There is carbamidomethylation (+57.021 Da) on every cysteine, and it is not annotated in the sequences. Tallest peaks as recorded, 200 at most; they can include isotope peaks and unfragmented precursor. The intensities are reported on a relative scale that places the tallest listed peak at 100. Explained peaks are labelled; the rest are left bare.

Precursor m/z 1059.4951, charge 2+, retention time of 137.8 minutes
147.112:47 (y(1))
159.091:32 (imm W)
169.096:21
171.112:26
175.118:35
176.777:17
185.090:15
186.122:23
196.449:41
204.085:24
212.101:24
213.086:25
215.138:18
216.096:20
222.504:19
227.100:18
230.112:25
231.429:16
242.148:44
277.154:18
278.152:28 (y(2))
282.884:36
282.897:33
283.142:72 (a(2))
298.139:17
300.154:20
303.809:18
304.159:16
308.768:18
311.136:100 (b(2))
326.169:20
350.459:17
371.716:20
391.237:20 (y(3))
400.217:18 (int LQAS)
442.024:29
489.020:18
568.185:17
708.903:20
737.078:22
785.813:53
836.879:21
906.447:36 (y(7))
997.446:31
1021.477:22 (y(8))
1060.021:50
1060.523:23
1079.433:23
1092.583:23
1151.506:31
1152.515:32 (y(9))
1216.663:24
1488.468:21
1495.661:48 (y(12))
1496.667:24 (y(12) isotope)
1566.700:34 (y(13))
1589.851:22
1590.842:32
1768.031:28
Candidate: YFLQASQQMDNNWTLMK [99%]
Precursor error: +2.2 ppm | Intensity explained: 31% | Protein match: Xaa-Pro aminopeptidase 1 (XPNPEP1, A0A671WIK1) | Position in protein: 175-191 | Organism: Sparus aurata

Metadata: Sample from Sparus aurata. Sample conditions: material: skin mucus; treatment: hypoxia. Digestion protease: trypsin. Which instrument? Q Exactive.